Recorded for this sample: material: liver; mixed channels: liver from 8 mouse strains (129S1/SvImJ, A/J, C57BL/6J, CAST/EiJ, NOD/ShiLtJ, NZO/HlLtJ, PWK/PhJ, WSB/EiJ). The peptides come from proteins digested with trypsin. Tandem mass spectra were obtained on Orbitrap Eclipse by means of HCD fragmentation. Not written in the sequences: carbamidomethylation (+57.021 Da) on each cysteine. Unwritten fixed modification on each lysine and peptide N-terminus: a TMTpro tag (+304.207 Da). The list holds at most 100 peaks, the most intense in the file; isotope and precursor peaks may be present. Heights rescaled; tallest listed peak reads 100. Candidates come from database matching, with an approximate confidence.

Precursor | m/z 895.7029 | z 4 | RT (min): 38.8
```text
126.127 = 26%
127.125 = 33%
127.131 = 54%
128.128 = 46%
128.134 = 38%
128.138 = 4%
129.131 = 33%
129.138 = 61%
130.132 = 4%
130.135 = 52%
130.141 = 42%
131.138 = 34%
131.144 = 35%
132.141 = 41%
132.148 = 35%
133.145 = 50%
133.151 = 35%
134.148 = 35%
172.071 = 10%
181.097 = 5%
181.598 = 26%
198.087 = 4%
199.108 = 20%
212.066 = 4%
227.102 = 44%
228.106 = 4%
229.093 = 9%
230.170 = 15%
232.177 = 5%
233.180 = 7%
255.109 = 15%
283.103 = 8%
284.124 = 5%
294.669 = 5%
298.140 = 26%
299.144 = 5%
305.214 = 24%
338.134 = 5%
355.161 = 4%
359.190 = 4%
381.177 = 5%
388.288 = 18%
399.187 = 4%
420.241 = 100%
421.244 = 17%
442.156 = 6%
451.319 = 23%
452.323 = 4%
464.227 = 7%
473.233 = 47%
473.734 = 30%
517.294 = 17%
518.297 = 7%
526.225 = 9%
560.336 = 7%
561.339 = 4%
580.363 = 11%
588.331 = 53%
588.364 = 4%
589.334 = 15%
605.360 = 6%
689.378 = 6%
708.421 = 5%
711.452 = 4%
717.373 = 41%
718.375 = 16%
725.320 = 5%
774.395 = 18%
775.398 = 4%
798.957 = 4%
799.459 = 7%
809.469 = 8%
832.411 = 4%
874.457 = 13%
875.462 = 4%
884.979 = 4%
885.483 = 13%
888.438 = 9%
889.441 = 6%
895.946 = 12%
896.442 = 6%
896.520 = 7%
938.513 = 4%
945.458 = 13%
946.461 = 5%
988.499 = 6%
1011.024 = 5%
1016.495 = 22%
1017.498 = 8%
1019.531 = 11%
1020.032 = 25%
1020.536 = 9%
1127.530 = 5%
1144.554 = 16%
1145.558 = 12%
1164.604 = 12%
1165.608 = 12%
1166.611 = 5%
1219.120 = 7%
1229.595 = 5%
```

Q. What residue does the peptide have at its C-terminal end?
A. K = lysine.

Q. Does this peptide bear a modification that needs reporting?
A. The answer is no.

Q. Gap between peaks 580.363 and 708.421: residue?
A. The gap amounts to 128.058; the matching residue is glutamine (Q) at residue mass 128.059.

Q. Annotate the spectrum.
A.
| m/z | ion |
|---|---|
| 126.127 | reporter ion |
| 127.125 | reporter ion |
| 127.131 | reporter ion |
| 128.128 | reporter ion |
| 128.134 | reporter ion |
| 128.138 | reporter ion |
| 129.131 | reporter ion |
| 129.138 | reporter ion |
| 130.132 | reporter ion |
| 130.135 | reporter ion |
| 130.141 | reporter ion |
| 131.138 | reporter ion |
| 131.144 | reporter ion |
| 132.141 | reporter ion |
| 132.148 | reporter ion |
| 133.145 | reporter ion |
| 133.151 | reporter ion |
| 134.148 | reporter ion |
| 172.071 | GN internal |
| 181.097 | TP-H2O internal |
| 199.108 | TP internal |
| 227.102 | PE internal |
| 228.106 | PE internal iso1 |
| 229.093 | GNG internal |
| 298.140 | PAE internal |
| 299.144 | PAE internal iso1 |
| 305.214 | intact tag |
| 355.161 | QPE internal |
| 399.187 | PEAT internal |
| 420.241 | b1 |
| 421.244 | b1 iso1 |
| 442.156 | PGDGD internal |
| 451.319 | y1 |
| 452.323 | y1 iso1 |
| 517.294 | b2 |
| 518.297 | b2 iso1 |
| 526.225 | PAEGNG internal |
| 560.336 | a3 |
| 561.339 | a3 iso1 |
| 580.363 | y2 |
| 588.331 | b3 |
| 589.334 | b3 iso1 |
| 605.360 | GDK internal |
| 689.378 | a4 |
| 708.421 | y3 |
| 717.373 | b4 |
| 718.375 | b4 iso1 |
| 774.395 | b5 |
| 775.398 | b5 iso1 |
| 798.957 | y8++ |
| 799.459 | y8++ iso1 |
| 809.469 | y4 |
| 874.457 | PGDGDK internal |
| 875.462 | PGDGDK internal iso1 |
| 884.979 | y10++ |
| 888.438 | b6 |
| 889.441 | b6 iso1 |
| 938.513 | y5 |
| 945.458 | b7 |
| 946.461 | b7 iso1 |
| 988.499 | a8 |
| 1011.024 | y13-NH3++ |
| 1016.495 | b8 |
| 1017.498 | b8 iso1 |
| 1019.531 | y13++ |
| 1020.032 | y13++ iso1 |
| 1020.536 | y13++ iso2 |
| 1127.530 | b9-NH3 |
| 1144.554 | b9 |
| 1145.558 | b9 iso1 |
| 1164.604 | y7 |
| 1165.608 | y7 iso1 |
| 1166.611 | y7 iso2 |

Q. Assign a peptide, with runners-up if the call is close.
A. {"DPAEGNGAQPEATPGDGDKPEETQEK": 0.99}

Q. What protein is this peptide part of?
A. Neutral alpha-glucosidase AB (Ganab, Q8BHN3), residues 192 to 217.

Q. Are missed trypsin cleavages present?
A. No missed sites.

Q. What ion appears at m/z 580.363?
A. m/z 580.363: y2, the last 2 residues (EK), charge 1+.